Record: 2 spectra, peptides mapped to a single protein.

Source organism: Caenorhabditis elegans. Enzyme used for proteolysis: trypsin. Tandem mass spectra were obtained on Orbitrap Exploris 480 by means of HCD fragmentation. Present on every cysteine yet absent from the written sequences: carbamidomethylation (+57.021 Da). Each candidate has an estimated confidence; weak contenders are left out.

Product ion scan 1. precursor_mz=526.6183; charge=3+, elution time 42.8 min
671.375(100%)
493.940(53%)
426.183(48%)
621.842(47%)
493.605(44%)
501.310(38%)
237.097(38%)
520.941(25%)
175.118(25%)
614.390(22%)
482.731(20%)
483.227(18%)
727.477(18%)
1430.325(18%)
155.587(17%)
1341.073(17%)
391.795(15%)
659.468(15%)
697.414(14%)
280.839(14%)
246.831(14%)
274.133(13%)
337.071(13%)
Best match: (+42.01)-GHVDREDLLNVIR
How sure: secure, 99%
Annotation:
| m/z | ion |
|---|---|
| 175.12 | y1 |
| 501.31 | y4 |
| 614.39 | y5 |
| 727.48 | y6 |
| 621.84 | y10++ |
| 671.38 | y11++ |
| 493.61 | y12+++ |
| 237.10 | b2 |
| 426.18 | b7++ |
| 482.73 | b8++ |
| 520.94 | parent-NH3+++ |
| 493.94 | y12+++ 13C |

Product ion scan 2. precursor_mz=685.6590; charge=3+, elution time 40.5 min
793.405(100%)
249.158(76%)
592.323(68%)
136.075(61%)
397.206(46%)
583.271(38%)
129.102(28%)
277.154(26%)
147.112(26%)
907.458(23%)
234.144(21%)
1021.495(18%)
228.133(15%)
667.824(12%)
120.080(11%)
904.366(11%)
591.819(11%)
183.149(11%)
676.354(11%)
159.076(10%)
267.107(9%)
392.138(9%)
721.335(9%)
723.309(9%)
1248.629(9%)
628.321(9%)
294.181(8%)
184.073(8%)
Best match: YLEENSANLNNPLGEYSK
How sure: secure, 99%
Annotation:
| m/z | ion |
|---|---|
| 147.11 | y1 |
| 234.14 | y2 |
| 397.21 | y3 |
| 583.27 | y5 |
| 793.41 | y7 |
| 907.46 | y8 |
| 1021.50 | y9 |
| 1248.63 | y11 |
| 277.15 | b2 |
| 129.10 | y1-H2O |
| 904.37 | b8-NH3 |
| 249.16 | a2 |
| 159.08 | internal SA |
| 228.13 | internal NL |
| 136.08 | immonium Y |

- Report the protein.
  Stress-activated map kinase-interacting protein 1 homolog (sinh-1, Q9NA80).

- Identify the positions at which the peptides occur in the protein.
  GHVDREDLLNVIR (2-14), YLEENSANLNNPLGEYSK (135-152).

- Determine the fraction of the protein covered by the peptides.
  5% of the protein: 31 of 642 residues.